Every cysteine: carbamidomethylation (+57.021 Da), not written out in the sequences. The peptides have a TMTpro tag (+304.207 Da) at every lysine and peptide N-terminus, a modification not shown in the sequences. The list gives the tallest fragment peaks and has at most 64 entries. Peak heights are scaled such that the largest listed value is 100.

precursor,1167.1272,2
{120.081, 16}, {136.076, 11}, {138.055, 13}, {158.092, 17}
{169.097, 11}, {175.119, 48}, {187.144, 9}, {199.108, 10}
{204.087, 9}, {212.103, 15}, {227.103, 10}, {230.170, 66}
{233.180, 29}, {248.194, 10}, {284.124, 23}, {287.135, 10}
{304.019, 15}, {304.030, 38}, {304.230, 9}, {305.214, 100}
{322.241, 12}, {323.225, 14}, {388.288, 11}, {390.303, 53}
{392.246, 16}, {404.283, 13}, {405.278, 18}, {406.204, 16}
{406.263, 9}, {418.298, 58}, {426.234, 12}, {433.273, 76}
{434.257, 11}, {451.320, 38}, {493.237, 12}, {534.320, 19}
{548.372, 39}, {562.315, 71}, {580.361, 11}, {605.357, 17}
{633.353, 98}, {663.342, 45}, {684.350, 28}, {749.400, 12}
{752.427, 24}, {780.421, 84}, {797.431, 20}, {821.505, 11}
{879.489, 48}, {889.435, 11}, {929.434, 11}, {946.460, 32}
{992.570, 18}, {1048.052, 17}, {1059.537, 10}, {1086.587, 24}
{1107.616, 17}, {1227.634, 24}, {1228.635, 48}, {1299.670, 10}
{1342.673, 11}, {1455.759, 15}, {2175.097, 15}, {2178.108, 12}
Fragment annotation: [(175.12, "y1"), (406.20, "y4"), (493.24, "y5"), (663.34, "y7"), (889.44, "y9"), (946.46, "y10"), (1059.54, "y11"), (1227.63, "y13"), (433.27, "b1"), (562.32, "b2"), (633.35, "b3"), (780.42, "b4"), (879.49, "b5"), (992.57, "b6"), (158.09, "y1-NH3"), (929.43, "y10-NH3"), (405.28, "a1"), (534.32, "a2"), (605.36, "a3"), (752.43, "a4"), (169.10, "internal-PA"), (199.11, "internal-PE-CO"), (212.10, "internal-NP"), (227.10, "internal-PE"), (284.12, "internal-GPE"), (120.08, "F immonium"), (305.21, "cleaved tag")]
Putative peptide: QEAFVLNPAIGPEGLSGSSR [very strong]
Mods: only the fixed ones
Precursor error: +2.2 ppm
Matched intensity: 54%
Bond coverage: 14 of 19
Source protein: Glucokinase regulatory protein (Gckr, Q07071)
Species: Rattus norvegicus
Neutral mass: 2332.240 Da

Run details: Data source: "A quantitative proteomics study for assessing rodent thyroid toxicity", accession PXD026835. Derived from Rattus norvegicus. Proteins were digested with trypsin. Precursors were fragmented using HCD; instrument: Q Exactive HF.